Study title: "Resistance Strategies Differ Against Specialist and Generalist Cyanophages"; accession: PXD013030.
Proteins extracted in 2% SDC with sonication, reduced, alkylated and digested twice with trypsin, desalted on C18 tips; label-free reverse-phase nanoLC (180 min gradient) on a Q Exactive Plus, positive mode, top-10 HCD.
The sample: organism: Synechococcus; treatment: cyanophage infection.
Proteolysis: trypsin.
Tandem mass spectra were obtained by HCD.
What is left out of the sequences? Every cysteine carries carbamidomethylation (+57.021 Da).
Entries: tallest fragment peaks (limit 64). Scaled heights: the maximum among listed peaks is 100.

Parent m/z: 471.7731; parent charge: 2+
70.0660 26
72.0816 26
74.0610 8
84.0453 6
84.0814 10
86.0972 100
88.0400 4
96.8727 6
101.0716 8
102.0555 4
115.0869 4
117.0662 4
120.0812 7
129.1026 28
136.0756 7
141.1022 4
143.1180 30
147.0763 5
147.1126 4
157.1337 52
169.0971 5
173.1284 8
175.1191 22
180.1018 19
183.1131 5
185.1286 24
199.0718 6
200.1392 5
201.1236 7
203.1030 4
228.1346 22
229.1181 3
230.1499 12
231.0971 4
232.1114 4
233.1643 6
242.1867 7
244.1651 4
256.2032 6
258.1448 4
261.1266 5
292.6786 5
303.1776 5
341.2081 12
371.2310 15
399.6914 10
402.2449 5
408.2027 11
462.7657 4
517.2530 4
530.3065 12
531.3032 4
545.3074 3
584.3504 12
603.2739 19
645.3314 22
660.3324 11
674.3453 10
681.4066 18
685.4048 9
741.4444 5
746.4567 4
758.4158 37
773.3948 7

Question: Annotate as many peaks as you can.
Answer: y1 175.1191, y2 303.1776, y3 402.2449, y4 530.3065, y5 645.3314, y6 758.4158, b2 185.1286, a2 157.1337, prec-H2O^2+ 462.7657, immonium V 72.0816, immonium Q-NH3 84.0453, immonium L/I 86.0972, immonium D 88.0400, immonium Q 101.0716

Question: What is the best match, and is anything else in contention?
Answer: AILDQVQR (99%)

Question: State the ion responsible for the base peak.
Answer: Identity of m/z 86.0972: immonium L/I - the immonium ion of leucine or isoleucine.

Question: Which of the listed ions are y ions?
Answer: y1, y2, y3, y4, y5 and y6.

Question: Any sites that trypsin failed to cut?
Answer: No missed sites.

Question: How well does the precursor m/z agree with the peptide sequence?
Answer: Theoretical m/z = 471.7720, thus error = +2.4 ppm.